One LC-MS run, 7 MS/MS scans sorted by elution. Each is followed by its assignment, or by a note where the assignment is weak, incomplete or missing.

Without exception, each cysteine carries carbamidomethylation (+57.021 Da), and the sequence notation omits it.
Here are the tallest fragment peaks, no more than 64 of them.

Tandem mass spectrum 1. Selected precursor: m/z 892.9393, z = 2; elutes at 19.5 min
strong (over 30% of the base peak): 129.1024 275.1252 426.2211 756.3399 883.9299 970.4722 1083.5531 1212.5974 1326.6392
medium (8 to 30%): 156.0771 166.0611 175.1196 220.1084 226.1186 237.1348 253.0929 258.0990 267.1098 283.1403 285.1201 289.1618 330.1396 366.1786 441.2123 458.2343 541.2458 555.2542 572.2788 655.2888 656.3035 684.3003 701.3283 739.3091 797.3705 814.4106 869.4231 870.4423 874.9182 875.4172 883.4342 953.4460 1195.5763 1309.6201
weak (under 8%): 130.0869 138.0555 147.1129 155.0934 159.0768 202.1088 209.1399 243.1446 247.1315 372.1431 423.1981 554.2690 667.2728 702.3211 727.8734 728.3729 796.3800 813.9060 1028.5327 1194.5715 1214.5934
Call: GTGNKNEITITNDHNR isolated at M+1
Reliability: 99%
Molecular formula: C71H118N26O28; Calculated monoisotopic mass: 1782.8609 Da; Share of listed intensity explained: 67%; Measured neutral mass: 1783.864 Da (M+1 peak); Stretches of unproven order: G1-T2, G3-N4
What each peak is: {"159.08": "b2", "175.12": "y1", "243.14": "NK internal", "253.09": "DH internal", "289.16": "y2", "330.14": "b4", "426.22": "y3", "441.21": "b5-NH3", "458.23": "b5", "541.25": "y4", "554.27": "b6-H2O", "555.25": "b6-NH3", "572.28": "b6", "655.29": "y5", "684.30": "b7-NH3", "701.33": "b7", "727.87": "y12 2+", "728.37": "y12 2+ iso1", "739.31": "y6-NH3", "756.34": "y6", "797.37": "b8-NH3", "814.41": "b8", "869.42": "y7", "883.43": "precursor-H2O 2+", "883.93": "precursor-NH3 2+", "953.45": "y8-NH3", "970.47": "y8", "1028.53": "b10", "1083.55": "y9", "1195.58": "y10-NH3", "1212.60": "y10", "1309.62": "y11-NH3", "1326.64": "y11"}

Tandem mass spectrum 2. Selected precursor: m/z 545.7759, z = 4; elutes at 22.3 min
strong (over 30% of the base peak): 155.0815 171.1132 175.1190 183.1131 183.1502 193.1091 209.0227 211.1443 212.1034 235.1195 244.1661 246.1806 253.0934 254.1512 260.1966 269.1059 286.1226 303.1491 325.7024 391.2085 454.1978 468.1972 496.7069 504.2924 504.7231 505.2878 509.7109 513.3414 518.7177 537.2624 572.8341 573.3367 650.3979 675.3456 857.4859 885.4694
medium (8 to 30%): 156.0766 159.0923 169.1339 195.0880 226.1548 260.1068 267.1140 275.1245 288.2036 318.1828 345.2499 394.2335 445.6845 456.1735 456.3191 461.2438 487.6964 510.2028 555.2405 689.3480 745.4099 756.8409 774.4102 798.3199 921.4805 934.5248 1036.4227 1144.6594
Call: CK(+14.02)HDENHTPLFHHGPVLK
Reliability: 85%
Molecular formula: C97H146N30O26S; Calculated monoisotopic mass: 2179.0745 Da; Precursor error: -0.0 ppm; Share of listed intensity explained: 41%; Measured neutral mass: 2179.074 Da; Stretches of unproven order: C1-K2, H3-D4, E5-N6, P9-L10, P15-V16, L17-K18
What each peak is: {"254.15": "GPV internal", "260.20": "y2", "286.12": "b2-NH3", "303.15": "b2", "325.70": "y6 2+", "391.21": "HGPV internal", "394.23": "y7 2+", "456.32": "y4", "468.20": "b7 2+", "509.71": "b8-H2O 2+", "510.20": "b8-NH3 2+", "513.34": "y5", "518.72": "b8 2+", "555.24": "b4", "572.83": "y10 2+", "573.34": "y10 2+ iso1", "650.40": "y6", "689.35": "PLFHHG internal", "756.84": "b12-H2O 2+", "798.32": "b6", "934.52": "y8", "1036.42": "b8", "1144.66": "y10"}

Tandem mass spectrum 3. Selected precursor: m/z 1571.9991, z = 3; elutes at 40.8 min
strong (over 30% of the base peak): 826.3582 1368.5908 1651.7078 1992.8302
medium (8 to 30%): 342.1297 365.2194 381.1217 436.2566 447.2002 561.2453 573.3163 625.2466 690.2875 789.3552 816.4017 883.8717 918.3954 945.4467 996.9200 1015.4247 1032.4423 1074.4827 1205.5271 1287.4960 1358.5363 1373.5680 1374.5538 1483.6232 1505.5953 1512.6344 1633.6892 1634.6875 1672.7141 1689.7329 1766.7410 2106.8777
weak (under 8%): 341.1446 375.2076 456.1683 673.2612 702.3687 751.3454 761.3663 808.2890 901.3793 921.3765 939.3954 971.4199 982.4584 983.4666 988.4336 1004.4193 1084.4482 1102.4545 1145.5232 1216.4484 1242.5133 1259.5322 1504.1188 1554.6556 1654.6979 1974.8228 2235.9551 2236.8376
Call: LSETQCGYYCISNLPWYNEVENPEDPADYMEENEHAAFK isolated at M+1
Reliability: 95%
Molecular formula: C206H290N50O72S3; Calculated monoisotopic mass: 4711.9730 Da; Share of listed intensity explained: 74%; Protein: Tyrosinase copper-binding domain-containing protein (M513_03173, A0A085N949); Measured neutral mass: 4712.975 Da (M+1 peak); Stretches of unproven order: L1-Y8, C10-L14, P15-E21, P23-E24, N33-E34, A37-K39
What each peak is: {"341.14": "ENP internal", "342.13": "PED internal", "365.22": "y3", "381.12": "CGY internal", "436.26": "y4", "447.20": "PWY internal", "561.25": "PWYN internal", "573.32": "y5", "625.25": "PEDPAD internal", "690.29": "PWYNE internal", "789.36": "PWYNEV internal", "816.40": "y7", "826.36": "y14 2+", "883.87": "y15 2+", "921.38": "b8-H2O", "939.40": "b8", "945.45": "y8", "996.92": "y17 2+", "1074.48": "y9", "1084.45": "b9-H2O", "1102.45": "b9", "1205.53": "y10", "1358.54": "b11-NH3", "1368.59": "y11", "1483.62": "y12", "1504.12": "y25-NH3 2+", "1512.63": "y25 2+", "1554.66": "y13", "1633.69": "y14-H2O", "1634.69": "y14-NH3", "1651.71": "y14", "1672.71": "b14-NH3", "1689.73": "b14", "1766.74": "y15", "1974.82": "y17-H2O", "1992.83": "y17", "2106.88": "y18"}

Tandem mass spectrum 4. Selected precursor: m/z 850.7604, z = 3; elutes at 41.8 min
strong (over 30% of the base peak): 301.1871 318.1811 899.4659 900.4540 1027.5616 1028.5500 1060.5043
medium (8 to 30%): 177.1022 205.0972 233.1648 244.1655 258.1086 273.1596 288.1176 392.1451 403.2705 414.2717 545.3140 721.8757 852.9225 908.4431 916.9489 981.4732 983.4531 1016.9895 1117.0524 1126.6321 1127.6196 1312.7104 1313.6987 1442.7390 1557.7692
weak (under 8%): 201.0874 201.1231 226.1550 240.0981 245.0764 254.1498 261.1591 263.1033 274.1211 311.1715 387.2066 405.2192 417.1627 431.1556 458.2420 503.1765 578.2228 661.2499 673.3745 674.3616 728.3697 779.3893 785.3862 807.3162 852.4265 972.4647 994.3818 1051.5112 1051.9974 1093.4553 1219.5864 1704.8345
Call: LGFLSAEQFDEWVKPEQ(+0.98)MLGPK
Reliability: 90%
Molecular formula: C118H176N26O35S; Calculated monoisotopic mass: 2549.2512 Da; Precursor error: +3.2 ppm; Share of listed intensity explained: 75%; Measured neutral mass: 2549.259 Da; Stretches of unproven order: L1-F3, P15-E16, P21-K22
What each peak is: {"177.10": "GF-CO internal", "201.09": "AE internal", "201.12": "LS internal", "205.10": "GF internal", "226.16": "y2-H2O", "233.16": "FL-CO internal", "240.10": "EQ-H2O internal", "244.17": "y2", "245.08": "DE internal", "258.11": "EQ internal", "261.16": "FL internal", "263.10": "FD internal", "273.16": "y5 2+", "288.12": "SAE internal", "301.19": "y3", "318.18": "b3", "392.15": "FDE internal", "414.27": "y4", "431.16": "DEW internal", "545.31": "y5", "578.22": "FDEW internal", "674.36": "y6", "721.88": "y12 2+", "779.39": "y13 2+", "785.39": "y7-H2O", "852.92": "y14 2+", "900.45": "y8", "908.44": "y15-NH3 2+", "916.95": "y15 2+", "972.46": "y16-H2O 2+", "981.47": "y16 2+", "1016.99": "y17 2+", "1028.55": "y9", "1051.51": "y18-H2O 2+", "1052.00": "y18-NH3 2+", "1060.50": "y18 2+", "1117.05": "y19 2+", "1127.62": "y10", "1313.70": "y11", "1442.74": "y12", "1557.77": "y13", "1704.83": "y14"}

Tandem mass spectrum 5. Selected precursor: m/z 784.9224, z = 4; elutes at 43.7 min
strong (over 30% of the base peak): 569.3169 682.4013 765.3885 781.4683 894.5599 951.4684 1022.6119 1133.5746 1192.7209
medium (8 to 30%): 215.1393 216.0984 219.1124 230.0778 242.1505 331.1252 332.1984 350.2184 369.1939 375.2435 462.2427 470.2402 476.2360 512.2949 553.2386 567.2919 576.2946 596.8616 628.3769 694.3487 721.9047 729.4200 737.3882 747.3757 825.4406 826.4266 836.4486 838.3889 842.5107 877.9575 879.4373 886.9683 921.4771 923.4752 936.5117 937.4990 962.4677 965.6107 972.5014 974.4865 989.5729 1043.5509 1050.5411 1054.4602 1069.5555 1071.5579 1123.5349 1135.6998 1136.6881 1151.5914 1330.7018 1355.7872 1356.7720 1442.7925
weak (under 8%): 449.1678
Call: VIHTDQAWVTLVTNDSYGLGALVLGHSLR isolated at M+1
Reliability: 99%
Molecular formula: C141H223N39O42; Calculated monoisotopic mass: 3134.6513 Da; Share of listed intensity explained: 72%; Protein: glycogenin glucosyltransferase (M513_10866, A0A085LTJ3); Measured neutral mass: 3135.660 Da (M+1 peak); Stretches of unproven order: V1-H3, T4-Q6, N14-D15, G20-A21, H26-R29
What each peak is: {"215.14": "TL internal", "216.10": "TN internal", "230.08": "ND internal", "242.15": "LGA internal", "331.13": "TND internal", "350.22": "b3", "476.24": "b8 2+", "512.29": "y4", "567.29": "b10-H2O 2+", "569.32": "y5", "576.29": "b10 2+", "596.86": "y12 2+", "682.40": "y6", "694.35": "b6", "721.90": "y14 2+", "747.38": "b7-H2O", "765.39": "b7", "781.47": "y7", "836.45": "y16 2+", "877.96": "y17-H2O 2+", "886.97": "y17 2+", "894.56": "y8", "923.48": "a8", "936.51": "y18 2+", "951.47": "b8", "1022.61": "y10", "1043.55": "y20 2+", "1050.54": "b9", "1133.57": "b10-H2O", "1135.70": "y11", "1151.59": "b10", "1192.72": "y12", "1355.79": "y13", "1442.79": "y14"}

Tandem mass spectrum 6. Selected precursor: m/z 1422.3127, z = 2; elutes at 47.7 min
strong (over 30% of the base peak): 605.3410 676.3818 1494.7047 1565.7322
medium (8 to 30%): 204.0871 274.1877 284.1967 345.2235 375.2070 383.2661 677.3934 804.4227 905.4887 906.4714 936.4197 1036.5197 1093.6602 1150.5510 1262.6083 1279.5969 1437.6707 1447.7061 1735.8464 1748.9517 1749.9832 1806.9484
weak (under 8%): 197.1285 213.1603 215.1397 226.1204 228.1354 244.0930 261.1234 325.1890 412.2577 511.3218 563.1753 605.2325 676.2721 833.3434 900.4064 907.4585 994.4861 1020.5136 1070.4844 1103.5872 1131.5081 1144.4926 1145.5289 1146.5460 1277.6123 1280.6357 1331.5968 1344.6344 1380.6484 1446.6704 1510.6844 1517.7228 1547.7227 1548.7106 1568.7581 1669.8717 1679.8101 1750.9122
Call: IVAVIGAVVDVHFEEGLPPILNALEVK isolated at M+2
Reliability: 25%
Measured neutral mass: 2842.611 Da (M+2 peak)
What each peak is: {"213.16": "b2", "284.20": "b3", "383.27": "b4", "1093.66": "y10", "1748.95": "b17"}

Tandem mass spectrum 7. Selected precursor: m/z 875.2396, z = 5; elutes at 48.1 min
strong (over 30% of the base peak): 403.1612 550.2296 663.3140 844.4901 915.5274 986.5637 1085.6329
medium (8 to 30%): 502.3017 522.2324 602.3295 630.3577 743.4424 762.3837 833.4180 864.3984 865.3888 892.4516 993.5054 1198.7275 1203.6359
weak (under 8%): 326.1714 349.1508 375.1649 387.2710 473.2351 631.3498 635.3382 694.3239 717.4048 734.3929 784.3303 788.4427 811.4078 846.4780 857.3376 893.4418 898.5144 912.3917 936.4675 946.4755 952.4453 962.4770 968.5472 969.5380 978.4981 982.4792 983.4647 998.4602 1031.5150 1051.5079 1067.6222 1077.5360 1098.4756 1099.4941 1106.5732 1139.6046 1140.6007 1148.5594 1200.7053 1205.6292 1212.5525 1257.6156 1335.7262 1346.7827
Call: NSFISYVGSLTTPPCSENVQWILFTDPIPITGAELEAFR isolated at M+2
Reliability: 35%
Alternative assignments: NSFISYVGSLTTPPCSEN(+0.98)VQWILFTDPIPITGAELEAFR isolated at M+1 - 10%
Measured neutral mass: 4371.162 Da (M+2 peak)
What each peak is, taking the likeliest candidate: {"349.15": "b3", "602.33": "y11 2+", "694.32": "b6-H2O", "811.41": "b7", "892.45": "y8", "993.51": "y9", "1051.51": "b10-NH3", "1106.57": "y10", "1203.64": "y11"}

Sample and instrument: The sample was sourced from Trichuris suis. SDS-PAGE band excised, reduced, alkylated, in-gel trypsin digestion; nano-LC on Acclaim PepMap C18 (25 cm) with acetonitrile/formic acid gradient; Q Exactive HF Orbitrap, positive mode, top-10 HCD data-dependent acquisition. The proteins underwent trypsin digestion.